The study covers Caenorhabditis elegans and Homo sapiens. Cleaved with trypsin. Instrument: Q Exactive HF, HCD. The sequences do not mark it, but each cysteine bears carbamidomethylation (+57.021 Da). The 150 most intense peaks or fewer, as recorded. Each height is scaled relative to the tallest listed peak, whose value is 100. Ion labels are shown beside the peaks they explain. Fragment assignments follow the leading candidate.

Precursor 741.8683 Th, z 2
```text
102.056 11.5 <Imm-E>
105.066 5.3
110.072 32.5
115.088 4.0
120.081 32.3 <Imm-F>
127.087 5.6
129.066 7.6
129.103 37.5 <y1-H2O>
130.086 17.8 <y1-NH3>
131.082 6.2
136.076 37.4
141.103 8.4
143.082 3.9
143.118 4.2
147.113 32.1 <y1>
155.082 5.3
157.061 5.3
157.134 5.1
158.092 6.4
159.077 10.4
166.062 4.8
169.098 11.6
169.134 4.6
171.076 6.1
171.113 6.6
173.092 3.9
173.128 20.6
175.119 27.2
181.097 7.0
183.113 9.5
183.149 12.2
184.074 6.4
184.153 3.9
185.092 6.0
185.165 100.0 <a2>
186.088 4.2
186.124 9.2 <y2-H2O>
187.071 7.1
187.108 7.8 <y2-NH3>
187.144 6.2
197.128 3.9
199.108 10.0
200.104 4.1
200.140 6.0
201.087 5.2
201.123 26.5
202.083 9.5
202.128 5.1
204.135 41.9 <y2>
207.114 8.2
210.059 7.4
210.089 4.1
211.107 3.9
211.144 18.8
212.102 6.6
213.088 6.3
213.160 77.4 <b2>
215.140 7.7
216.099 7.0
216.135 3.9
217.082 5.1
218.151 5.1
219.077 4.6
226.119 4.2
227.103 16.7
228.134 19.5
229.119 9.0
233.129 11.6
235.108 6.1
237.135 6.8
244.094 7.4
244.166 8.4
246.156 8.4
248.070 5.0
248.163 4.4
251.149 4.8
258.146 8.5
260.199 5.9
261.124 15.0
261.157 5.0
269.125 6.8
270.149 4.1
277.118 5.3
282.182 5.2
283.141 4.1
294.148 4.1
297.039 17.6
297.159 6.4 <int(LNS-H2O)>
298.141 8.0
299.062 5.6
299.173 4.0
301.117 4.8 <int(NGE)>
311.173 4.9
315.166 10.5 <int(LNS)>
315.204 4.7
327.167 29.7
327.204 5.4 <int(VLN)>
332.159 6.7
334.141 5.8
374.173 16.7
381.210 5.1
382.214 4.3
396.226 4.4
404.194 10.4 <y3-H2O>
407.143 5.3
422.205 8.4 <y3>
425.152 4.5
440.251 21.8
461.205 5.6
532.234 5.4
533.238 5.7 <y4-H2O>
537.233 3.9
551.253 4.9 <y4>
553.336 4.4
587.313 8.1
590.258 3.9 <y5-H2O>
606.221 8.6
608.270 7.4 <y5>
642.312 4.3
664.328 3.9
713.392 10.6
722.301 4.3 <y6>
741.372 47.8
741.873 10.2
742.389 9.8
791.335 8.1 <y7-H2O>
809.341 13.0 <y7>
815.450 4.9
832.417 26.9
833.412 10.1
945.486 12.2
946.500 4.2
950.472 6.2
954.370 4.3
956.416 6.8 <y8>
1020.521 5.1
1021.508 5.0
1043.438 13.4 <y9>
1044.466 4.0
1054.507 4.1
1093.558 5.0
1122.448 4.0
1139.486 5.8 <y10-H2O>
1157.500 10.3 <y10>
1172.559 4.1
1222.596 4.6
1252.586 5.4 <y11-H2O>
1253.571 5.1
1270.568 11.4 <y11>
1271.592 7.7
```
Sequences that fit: {"IVLNSFSNGEW(diox)GK": "strong"}
Modifications: dioxidation on W11; Theoretical neutral mass: 1481.7151 Da; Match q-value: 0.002; From protein: 32 kDa beta-galactoside-binding lectin (lec-1, P36573); Species: Caenorhabditis elegans; Order not shown by the fragments: I1-V2